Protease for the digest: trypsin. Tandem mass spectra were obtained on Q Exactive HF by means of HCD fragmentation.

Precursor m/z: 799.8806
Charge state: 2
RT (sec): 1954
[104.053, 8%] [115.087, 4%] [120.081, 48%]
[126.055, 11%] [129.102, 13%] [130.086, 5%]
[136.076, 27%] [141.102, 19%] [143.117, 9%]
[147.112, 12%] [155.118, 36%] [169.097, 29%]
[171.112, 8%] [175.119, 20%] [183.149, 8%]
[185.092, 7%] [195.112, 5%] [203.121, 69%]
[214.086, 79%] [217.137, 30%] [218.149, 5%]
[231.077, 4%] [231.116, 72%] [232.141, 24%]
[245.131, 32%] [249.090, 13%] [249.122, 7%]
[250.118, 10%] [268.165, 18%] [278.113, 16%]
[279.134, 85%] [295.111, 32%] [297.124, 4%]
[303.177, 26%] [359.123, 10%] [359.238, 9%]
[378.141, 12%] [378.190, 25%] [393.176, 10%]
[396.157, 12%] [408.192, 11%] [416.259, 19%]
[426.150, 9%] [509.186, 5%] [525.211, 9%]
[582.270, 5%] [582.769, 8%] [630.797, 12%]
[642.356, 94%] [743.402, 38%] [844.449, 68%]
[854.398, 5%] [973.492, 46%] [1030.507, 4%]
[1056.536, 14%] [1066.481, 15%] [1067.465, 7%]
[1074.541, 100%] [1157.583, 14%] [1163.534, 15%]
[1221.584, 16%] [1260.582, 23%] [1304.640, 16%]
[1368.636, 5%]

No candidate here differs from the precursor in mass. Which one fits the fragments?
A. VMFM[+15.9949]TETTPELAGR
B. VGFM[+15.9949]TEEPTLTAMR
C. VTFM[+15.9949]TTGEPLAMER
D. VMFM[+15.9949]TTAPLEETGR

A = VMFM[+15.9949]TETTPELAGR. The b and y ion matches total 12 for A, 1 for B, 1 for C and 9 for D.

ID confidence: very high
Matched peaks: 175.119 (y1); 232.141 (y2); 303.177 (y3); 416.259 (y4); 642.356 (y6); 743.402 (y7); 844.449 (y8); 973.492 (y9); 1074.541 (y10); 1221.584 (y11); 1368.636 (y12); 231.116 (b2); 1056.536 (y10-18); 1157.583 (y11-64); 1304.640 (y12-64); 203.121 (a2); 249.090 (M[+15.9949]T internal); 295.111 (FM[+15.9949] internal); 396.157 (FM[+15.9949]T internal); 426.150 (MFM[+15.9949] internal); 104.053 (Imm-M); 120.081 (Imm-F)